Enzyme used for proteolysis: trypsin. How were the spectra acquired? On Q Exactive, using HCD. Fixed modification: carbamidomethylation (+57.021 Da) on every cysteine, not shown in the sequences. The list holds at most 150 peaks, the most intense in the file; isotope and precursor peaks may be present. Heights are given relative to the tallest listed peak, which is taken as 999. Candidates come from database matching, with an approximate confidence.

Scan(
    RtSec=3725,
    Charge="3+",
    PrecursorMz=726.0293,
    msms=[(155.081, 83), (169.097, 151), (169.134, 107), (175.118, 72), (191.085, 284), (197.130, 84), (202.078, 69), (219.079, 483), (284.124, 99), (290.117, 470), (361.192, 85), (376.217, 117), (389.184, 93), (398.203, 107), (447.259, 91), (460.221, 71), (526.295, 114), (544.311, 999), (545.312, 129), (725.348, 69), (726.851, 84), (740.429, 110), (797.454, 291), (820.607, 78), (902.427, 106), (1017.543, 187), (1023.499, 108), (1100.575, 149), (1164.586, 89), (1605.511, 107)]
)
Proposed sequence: SMAVAGVDPAIM(ox)GYGPVPATQK 99%
Calculated mass: 2175.0704 Da | Mass error: -2.0 ppm | Share of listed intensity explained: 86% | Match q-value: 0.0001 | Measured neutral mass: 2175.066 Da
Ions assigned: 376.22 y3, 447.26 y4, 544.31 y5, 740.43 y7, 797.45 y8, 1017.54 y10, 1164.59 y11, 219.08 b2, 290.12 b3, 389.18 b4, 460.22 b5, 526.30 y5-H2O, 1100.58 y11-CH4SO, 191.09 a2, 361.19 a4, 155.08 internal GP, 169.10 internal PA, 169.13 internal PV-CO, 197.13 internal PV, 284.12 internal DPA, 398.20 internal PATQ, 545.31 y5 M+1